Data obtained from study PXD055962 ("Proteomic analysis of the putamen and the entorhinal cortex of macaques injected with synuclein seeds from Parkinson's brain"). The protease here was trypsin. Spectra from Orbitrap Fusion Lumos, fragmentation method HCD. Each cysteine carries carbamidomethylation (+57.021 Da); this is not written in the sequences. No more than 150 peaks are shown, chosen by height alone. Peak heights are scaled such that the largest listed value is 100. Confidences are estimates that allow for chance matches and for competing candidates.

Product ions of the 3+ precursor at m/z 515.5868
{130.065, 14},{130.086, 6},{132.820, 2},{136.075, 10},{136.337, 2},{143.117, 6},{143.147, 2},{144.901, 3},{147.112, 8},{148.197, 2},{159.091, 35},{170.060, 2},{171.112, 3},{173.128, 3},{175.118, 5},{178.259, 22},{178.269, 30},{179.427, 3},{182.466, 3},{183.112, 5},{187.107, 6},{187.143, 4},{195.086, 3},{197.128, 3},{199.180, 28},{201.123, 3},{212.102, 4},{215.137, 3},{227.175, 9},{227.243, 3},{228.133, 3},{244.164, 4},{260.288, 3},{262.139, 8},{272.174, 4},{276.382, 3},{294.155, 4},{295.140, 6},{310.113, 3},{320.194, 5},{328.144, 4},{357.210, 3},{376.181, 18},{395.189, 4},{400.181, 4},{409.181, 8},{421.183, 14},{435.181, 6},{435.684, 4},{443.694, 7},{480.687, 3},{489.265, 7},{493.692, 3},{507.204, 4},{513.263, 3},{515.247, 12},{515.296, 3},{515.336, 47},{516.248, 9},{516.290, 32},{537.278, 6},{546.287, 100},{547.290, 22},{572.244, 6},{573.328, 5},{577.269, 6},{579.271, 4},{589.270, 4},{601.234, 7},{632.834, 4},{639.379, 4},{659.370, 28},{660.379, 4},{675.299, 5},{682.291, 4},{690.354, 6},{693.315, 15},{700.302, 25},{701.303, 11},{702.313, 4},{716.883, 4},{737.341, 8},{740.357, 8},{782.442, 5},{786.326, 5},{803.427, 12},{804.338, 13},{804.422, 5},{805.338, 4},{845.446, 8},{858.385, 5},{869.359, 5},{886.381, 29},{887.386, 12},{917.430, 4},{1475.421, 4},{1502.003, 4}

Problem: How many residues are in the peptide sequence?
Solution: It has 13 residues.

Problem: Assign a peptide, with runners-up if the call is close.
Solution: VGHDYQWIGLNDK (near certain)

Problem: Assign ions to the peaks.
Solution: 130.086 = y1-NH3+, 136.075 = Y immonium, 143.117 = internal-IG-CO, 147.112 = y1+, 159.091 = W immonium, 171.112 = internal-IG, 195.086 = internal-GH, 228.133 = internal-LN, 262.139 = y2+, 294.155 = b3+, 310.113 = internal-GHD, 376.181 = y3+, 400.181 = internal-GLND, 409.181 = b4+, 435.181 = b7-NH3++, 435.684 = b7-NH3++ 13C, 443.694 = b7++, 489.265 = y4+, 546.287 = y5+, 547.290 = y5+ 13C, 572.244 = b5+, 659.370 = y6+, 660.379 = y6+ 13C, 682.291 = b6-H2O+, 700.302 = b6+, 701.303 = b6+ 13C, 845.446 = y7+, 858.385 = a7+, 869.359 = b7-NH3+, 886.381 = b7+, 887.386 = b7+ 13C